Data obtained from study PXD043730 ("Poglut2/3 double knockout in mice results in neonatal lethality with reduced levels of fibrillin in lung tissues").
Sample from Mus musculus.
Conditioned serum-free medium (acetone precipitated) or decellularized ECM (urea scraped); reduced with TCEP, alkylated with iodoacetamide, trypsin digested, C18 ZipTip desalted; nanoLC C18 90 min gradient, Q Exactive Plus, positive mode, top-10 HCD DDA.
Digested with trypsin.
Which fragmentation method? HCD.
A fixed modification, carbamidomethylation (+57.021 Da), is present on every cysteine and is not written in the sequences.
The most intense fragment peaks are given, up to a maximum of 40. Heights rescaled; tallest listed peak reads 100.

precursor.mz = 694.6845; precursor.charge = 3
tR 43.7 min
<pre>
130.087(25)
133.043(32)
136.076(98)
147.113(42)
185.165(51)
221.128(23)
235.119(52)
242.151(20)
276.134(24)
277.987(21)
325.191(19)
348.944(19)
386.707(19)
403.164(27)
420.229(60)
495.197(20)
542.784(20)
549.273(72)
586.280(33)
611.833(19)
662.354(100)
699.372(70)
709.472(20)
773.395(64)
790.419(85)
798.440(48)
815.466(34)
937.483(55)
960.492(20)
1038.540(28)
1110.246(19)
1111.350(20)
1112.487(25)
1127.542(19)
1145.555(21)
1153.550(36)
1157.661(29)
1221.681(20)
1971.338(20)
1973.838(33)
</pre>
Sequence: VLKDNEVMDTFQIECLK
Match confidence: 0.99
Calculated monoisotopic mass: 2081.0173 Da | Precursor error: +6.9 ppm | Organism: Mus musculus | Observed mass: 2081.032 Da
Annotated peaks: 130.087: y1-NH3, 133.043: immonium C(cam), 147.113: y1, 185.165: a2, 242.151: QI internal, 276.134: FQ internal, 386.707: y6-H2O^2, 403.164: IEC internal, 420.229: y3, 495.197: MDTF internal, 549.273: y4, 662.354: y5, 699.372: b6, 773.395: y6-NH3, 790.419: y6, 798.440: b7, 937.483: y7, 1038.540: y8, 1127.542: b10-H2O, 1145.555: b10, 1153.550: y9